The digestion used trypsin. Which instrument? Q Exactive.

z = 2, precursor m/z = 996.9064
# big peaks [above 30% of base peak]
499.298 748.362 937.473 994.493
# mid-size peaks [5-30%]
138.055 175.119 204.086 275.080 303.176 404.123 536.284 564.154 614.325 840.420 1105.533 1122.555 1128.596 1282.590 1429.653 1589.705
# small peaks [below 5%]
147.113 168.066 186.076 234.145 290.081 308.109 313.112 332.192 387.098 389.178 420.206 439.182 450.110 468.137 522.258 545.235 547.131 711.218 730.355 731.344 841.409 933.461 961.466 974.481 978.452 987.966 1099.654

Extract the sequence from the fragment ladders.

Precursor m/z 996.9064, charge 2+, neutral mass 1991.798 Da.

y series (read from the C-terminus; start 19.018, water plus a proton):
y1 175.119: +156.101 = R
y2 303.176: +128.057 = Q
y4 499.298: +196.122 = a gap (could be P + V, in either order)
y5 614.325: +115.027 = D
y7 840.420: +226.095 = a gap (could be E + P, in either order)
y8 937.473: +97.053 = P
y9 994.493: +57.020 = G
y10 1122.555: +128.062 = Q
y11 1282.590: +160.035 = C(+57.02)
y12 1429.653: +147.063 = F
MH+ - last y ion: 563.15 = a gap of unknown composition

Stepping through the b ions from the N-terminus, beginning from a proton (1.007):
b2 275.080: +274.073 = a gap (could be C(+57.02) + N, in either order)
b3 404.123: +129.043 = E
b4 564.154: +160.031 = C(+57.02)
b5 711.218: +147.064 = F

Partial sequence: [274.073]EC[Carbamidomethyl]FC[Carbamidomethyl]QGP[226.095]D[196.122]QR.

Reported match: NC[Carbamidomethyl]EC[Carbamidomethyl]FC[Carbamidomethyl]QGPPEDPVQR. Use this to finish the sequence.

274.073 Da is NC[Carbamidomethyl], whose residues add up to 274.074.
226.095 Da is PE, whose residues add up to 226.095.
196.122 Da is PV, whose residues add up to 196.121.
The whole peptide comes to 1991.792 Da, against 1991.798 measured.

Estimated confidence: 0.99
Fragment assignments: y4 = 499.298 | y8 = 937.473 | y9 = 994.493 | b2 = 275.080 | y11 = 1282.590 | b3 = 404.123 | y7 = 840.420 | y10 = 1122.555 | y12 = 1429.653 | y1 = 175.119 | y10-17 = 1105.533 | y5 = 614.325 | b4 = 564.154 | y2 = 303.176 | internal-PPED = 439.182 | internal-C[Carbamidomethyl]E = 290.081 | internal-C[Carbamidomethyl]FC[Carbamidomethyl] = 468.137 | b4-17 = 547.131 | b3-17 = 387.098 | internal-C[Carbamidomethyl]EC[Carbamidomethyl] = 450.110 | b5 = 711.218